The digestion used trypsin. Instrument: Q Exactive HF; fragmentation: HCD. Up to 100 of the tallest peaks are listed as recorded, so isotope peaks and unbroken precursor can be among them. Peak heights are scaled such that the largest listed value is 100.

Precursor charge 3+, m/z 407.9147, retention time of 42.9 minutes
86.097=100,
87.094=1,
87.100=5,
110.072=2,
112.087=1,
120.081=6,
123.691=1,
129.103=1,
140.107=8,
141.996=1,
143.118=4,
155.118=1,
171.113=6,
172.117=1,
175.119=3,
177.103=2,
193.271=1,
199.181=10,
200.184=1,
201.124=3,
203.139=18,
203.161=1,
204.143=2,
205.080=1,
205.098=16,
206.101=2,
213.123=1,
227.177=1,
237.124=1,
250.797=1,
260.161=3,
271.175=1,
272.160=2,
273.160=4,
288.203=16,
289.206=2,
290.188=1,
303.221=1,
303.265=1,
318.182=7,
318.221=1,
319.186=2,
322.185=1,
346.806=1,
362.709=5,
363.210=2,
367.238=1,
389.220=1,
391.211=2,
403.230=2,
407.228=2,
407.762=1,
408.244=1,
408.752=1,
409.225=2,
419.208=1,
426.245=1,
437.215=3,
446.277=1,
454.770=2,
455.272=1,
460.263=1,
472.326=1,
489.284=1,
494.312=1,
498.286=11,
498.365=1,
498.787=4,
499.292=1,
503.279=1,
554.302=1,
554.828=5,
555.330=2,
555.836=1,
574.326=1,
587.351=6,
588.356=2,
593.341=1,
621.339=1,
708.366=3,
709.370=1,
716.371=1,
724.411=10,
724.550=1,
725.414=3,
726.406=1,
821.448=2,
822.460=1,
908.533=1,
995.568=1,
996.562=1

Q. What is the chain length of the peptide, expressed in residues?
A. 9 residues in total.

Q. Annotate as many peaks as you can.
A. y1 +R 175.119 | y2 +L 288.203 | y3 +D 403.230 | y4 +K(+56.03) 587.351 | y5 +H 724.411 | y5^2 362.709 | y6 +K(+56.03) 908.533 | y6^2 454.770 | y7 +S 995.568 | y7^2 498.286 | y8^2 +I 554.828 | b2 +II 227.177 | y2-NH3 271.175 | y7-H2O^2 489.284 | a2 199.181 | IS internal 201.124 | SK(+56.03) internal 272.160 | K(+56.03)H internal 322.185 | HK(+56.03)D internal 437.215 | SK(+56.03)HK(+56.03) internal 593.341 | K(+56.03)HK(+56.03)D internal 621.339 | imm(L/I) 86.097 | imm(H) 110.072 | imm(R-NH3) 112.087 | imm(L/I)+i 87.100 | a2+i 200.184 | y2+i 289.206 | y5^2+i 363.210 | y6^2+i 455.272 | y7^2+i 498.787 | y7^2+2i 499.292 | y8^2+i 555.330 | y8^2+2i 555.836 | y4+i 588.356 | y5+i 725.414

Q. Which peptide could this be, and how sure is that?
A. IISK(+56.03)HK(+56.03)DLR
Reliability: 90%